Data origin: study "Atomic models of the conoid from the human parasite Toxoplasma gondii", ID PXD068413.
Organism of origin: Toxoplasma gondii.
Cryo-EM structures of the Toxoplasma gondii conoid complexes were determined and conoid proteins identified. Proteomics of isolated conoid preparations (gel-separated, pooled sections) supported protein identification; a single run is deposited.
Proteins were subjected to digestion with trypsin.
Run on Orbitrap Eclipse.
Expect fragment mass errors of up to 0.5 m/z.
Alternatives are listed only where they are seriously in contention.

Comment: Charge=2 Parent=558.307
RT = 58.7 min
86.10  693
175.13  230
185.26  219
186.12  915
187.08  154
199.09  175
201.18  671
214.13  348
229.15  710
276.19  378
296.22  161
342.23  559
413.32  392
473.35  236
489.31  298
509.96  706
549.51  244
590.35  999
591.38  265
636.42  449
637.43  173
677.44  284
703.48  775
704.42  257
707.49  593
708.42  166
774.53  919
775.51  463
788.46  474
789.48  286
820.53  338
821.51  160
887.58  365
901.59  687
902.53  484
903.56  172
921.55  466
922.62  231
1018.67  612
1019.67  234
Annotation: y5 at 590.35 | y7 at 774.53 | y6 at 703.48 | b2 at 229.15 | Imm-L/I at 86.10 | a2 at 201.18 | b3 at 342.23 | y7+i at 775.51 | b4 at 413.32 | y8 at 887.58 | y4 at 489.31 | y5+i at 591.38 | y6+i at 704.42 | p-18(2+) at 549.51 | y1 at 175.13
Candidates, best first:
#1 DLLAITAENR 99%
PTMs: none
Elemental formula: C47H82N14O17
Monoisotopic mass: 1114.5982 Da
Explained intensity: 46%
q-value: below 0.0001
Species: Toxoplasma gondii
Precursor neutral mass: 1114.599 Da
Residues whose order the peaks leave open: D1-L2, A7-N9